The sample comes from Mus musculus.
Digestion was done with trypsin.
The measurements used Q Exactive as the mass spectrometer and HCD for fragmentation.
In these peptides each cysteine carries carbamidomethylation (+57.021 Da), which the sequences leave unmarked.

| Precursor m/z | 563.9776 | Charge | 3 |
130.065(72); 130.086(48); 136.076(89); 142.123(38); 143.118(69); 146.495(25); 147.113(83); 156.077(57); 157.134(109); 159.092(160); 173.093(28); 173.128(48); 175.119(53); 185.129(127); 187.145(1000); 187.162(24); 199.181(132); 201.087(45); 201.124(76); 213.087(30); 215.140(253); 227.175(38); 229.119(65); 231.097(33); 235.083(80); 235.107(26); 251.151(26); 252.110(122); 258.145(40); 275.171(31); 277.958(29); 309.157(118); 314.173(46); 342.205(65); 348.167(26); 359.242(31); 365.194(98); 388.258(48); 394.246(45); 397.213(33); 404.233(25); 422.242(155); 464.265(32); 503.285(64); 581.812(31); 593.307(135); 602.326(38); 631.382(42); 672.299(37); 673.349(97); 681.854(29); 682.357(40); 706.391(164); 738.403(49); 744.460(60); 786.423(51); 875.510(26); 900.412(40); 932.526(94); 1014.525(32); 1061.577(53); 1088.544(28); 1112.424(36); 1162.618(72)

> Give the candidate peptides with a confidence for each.
TILAETEGMLKDLQK
Confidence: 99%

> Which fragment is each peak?
y1-NH3+	130.086
y1+	147.113
LA-CO internal	157.134
AE-CO internal	173.093
LA internal	185.129
a2+	187.145
IL-CO internal	199.181
AE internal	201.087
DL-CO internal	201.124
ET-H2O internal	213.087
b2+	215.140
IL internal	227.175
DL internal	229.119
ET internal	231.097
y2-NH3+	258.145
y2+	275.171
LAE internal	314.173
y3+	388.258
y4+	503.285
y10++	581.812
y5+	631.382
y12-NH3++	673.349
y12++	681.854
y12++ isotope	682.357
y13++	738.403
y6+	744.460
y14-NH3++	786.423
y7+	875.510
y8+	932.526
y9+	1061.577
y10+	1162.618

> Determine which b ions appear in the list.
b2.

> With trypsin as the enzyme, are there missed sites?
1 left uncut: after K11.

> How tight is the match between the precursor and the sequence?
+5.4 ppm, based on a calculated m/z of 563.9746.

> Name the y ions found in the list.
y1, y2, y3, y4, y5, y6, y7, y8, y9, y10, y12 and y13.